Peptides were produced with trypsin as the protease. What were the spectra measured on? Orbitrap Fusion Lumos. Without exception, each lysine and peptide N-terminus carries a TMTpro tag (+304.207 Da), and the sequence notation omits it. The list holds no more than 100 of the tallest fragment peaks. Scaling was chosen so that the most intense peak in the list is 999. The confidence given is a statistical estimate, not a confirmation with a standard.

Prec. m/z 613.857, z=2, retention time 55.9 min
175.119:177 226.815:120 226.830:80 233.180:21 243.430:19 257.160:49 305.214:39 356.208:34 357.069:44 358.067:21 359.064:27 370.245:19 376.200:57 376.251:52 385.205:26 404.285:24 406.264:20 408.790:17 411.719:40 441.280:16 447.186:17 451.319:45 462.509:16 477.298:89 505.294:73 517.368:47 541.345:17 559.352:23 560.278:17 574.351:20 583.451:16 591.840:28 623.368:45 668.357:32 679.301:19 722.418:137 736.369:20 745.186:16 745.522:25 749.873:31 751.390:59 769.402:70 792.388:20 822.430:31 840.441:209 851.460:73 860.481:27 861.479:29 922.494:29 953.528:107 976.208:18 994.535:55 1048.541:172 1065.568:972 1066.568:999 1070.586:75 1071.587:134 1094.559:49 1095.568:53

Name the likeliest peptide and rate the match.
  AEYTALVR (99%)

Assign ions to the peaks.
840.441 -> b5; 175.119 -> y1; 722.418 -> y6; 953.528 -> b6; 477.298 -> a2; 851.460 -> y7; 505.294 -> b2; 769.402 -> b4; 751.390 -> b4-H2O; 376.251 -> b1; 257.160 -> y2-NH3; 305.214 -> tag ion; 668.357 -> b3; 822.430 -> b5-H2O; 559.352 -> y5; 370.245 -> y3-NH3; 541.345 -> y5-H2O; 441.280 -> y4-NH3

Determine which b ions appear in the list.
b1, b2, b3, b4, b5 and b6.

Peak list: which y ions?
y1, y5, y6 and y7.

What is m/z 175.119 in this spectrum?
The peak at m/z 175.119 belongs to y1, i.e. the last residue (R), charge 1+.

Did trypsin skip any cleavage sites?
No site was missed.